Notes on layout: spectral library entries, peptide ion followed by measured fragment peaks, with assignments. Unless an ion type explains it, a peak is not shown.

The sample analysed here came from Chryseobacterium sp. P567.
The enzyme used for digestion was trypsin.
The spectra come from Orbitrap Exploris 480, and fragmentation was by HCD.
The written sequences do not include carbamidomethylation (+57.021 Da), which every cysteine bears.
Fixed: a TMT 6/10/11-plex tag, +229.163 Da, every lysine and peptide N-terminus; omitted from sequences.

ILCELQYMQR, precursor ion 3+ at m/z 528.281
112.087:3 = immonium R-NH3
133.043:22 = immonium C(cam)
136.076:21 = immonium Y
158.092:4 = y1-NH3
175.119:24 = y1
230.170:19 = cleaved tag
242.150:5 = internal LQ
260.106:5 = internal MQ
264.134:3 = internal QY-CO
286.151:14 = y2-NH3
290.081:6 = internal CE
292.130:3 = internal QY
303.177:13 = y2
315.259:11 = a1
343.254:36 = b1
417.192:6 = y3-NH3
423.169:3 = internal QYM
428.343:4 = a2
434.218:26 = y3
456.338:56 = b2
580.254:4 = y4-NH3
588.374:9 = a3
597.281:67 = y4
616.369:43 = b3
708.313:28 = y5-NH3
717.416:30 = a4
725.339:56 = y5
745.411:100 = b4
830.500:4 = a5
838.422:11 = y6
858.495:13 = b5
986.553:5 = b6
How sure: 99%

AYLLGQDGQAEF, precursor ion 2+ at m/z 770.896
120.081:36 = immonium F
136.076:17 = immonium Y
166.086:26 = y1
230.170:56 = cleaved tag
277.118:43 = y2-H2O
301.114:29 = internal GQD
301.207:23 = b1
358.135:8 = internal GQDG
436.277:8 = a2
464.271:53 = b2
549.359:14 = a3
577.355:100 = b3
672.432:9 = b4-H2O
690.439:99 = b4
747.460:35 = b5
847.521:9 = a6
875.518:25 = b6
990.546:19 = b7
1047.564:10 = b8
1175.631:8 = b9
How sure: 99%

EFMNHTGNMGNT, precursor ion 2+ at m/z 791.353
110.071:66 = immonium H
172.072:7 = internal GN
217.082:5 = y2-NH3
230.170:56 = cleaved tag
273.119:14 = y3-H2O
331.218:7 = a1
359.213:16 = b1
478.287:5 = a2
486.234:11 = b6-H2O^2
486.727:14 = b6-NH3^2
495.240:31 = b6^2
506.280:18 = b2
514.743:23 = b7-H2O^2
523.749:19 = b7^2
571.767:20 = b8-H2O^2
572.259:24 = b8-NH3^2
580.771:79 = b8^2
637.321:21 = b3
646.292:11 = b9^2
665.799:9 = b10-H2O^2
674.801:25 = b10^2
723.374:7 = a4
731.825:12 = b11^2
751.364:100 = b4
860.423:17 = a5
888.417:27 = b5
989.470:7 = b6
1046.497:6 = b7
1160.537:7 = b8
How sure: 99%